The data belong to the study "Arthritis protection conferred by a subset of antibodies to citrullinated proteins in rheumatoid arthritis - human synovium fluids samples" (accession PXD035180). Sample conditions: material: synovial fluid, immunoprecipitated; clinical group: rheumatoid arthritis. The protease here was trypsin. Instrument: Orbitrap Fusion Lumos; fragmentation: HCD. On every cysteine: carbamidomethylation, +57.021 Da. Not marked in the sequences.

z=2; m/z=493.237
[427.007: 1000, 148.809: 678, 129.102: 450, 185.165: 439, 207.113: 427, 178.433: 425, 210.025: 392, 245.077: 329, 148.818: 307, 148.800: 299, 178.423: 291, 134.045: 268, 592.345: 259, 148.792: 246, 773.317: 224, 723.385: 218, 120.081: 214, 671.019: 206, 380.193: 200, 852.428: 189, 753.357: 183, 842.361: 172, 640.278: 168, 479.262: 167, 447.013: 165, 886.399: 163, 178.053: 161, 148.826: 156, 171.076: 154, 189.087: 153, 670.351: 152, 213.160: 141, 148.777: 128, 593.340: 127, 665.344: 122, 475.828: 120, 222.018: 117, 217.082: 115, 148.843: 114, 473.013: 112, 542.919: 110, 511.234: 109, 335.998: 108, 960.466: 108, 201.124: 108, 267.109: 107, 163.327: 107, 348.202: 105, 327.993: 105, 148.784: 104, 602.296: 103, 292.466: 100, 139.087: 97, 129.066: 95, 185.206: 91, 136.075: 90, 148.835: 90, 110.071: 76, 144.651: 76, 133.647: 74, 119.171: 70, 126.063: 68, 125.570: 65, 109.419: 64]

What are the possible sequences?
VIEHIMED (99%)

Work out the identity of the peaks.
y1: 134.045
y6: 773.317
y7: 886.399
b2: 213.160
b4: 479.262
b5: 592.345
b6: 723.385
b7: 852.428
y2-H2O: 245.077
a2: 185.165
int(IEH): 380.193
int(EHIM): 511.234
immonium H: 110.071

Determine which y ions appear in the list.
y1, y6 and y7.

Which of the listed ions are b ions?
b2, b4, b5, b6 and b7.

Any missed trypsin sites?
It has none.